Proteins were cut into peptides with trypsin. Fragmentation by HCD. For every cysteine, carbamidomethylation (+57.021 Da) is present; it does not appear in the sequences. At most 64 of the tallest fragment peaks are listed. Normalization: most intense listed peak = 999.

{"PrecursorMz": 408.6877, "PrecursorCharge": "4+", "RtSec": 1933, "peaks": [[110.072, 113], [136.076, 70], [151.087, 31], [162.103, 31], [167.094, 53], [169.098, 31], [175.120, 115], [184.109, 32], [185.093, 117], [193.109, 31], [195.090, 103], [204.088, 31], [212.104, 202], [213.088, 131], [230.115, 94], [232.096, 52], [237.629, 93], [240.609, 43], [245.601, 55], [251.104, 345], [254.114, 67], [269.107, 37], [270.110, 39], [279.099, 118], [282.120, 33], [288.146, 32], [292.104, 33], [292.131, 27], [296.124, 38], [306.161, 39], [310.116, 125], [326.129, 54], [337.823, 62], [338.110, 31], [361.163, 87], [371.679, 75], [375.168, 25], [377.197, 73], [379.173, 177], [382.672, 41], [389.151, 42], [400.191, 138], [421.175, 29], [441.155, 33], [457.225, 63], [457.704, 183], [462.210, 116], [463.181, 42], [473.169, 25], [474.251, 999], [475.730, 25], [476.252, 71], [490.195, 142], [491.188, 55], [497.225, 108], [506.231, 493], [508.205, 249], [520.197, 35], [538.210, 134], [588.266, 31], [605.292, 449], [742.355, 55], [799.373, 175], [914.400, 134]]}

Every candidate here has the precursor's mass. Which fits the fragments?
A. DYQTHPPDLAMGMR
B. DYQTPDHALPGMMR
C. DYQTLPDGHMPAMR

C. How many b and y ions does each candidate match? 5 for A, 5 for B and 16 for C.

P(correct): 99%
Annotated peaks:
  110.072 immonium H
  136.076 immonium Y
  167.094 int GH-CO
  169.098 int PA
  175.120 y1
  185.093 int PD-CO
  195.090 int GH
  212.104 int QT-H2O
  213.088 int PD
  230.115 int QT
  237.629 y4^2
  251.104 a2
  269.107 int HM
  270.110 int PDG
  279.099 b2
  292.131 int YQ
  306.161 y2
  310.116 int DGH
  326.129 int GHM
  337.823 y9^3
  371.679 y6^2
  377.197 y3
  389.151 b3-H2O
  400.191 y7^2
  441.155 int DGHM
  457.225 y4-NH3
  457.704 y8^2
  474.251 y4
  490.195 b4-H2O
  497.225 y9-H2O^2
  506.231 y9^2
  508.205 b4
  538.210 int PDGHM
  588.266 y5-NH3
  605.292 y5
  742.355 y6
  799.373 y7
  914.400 y8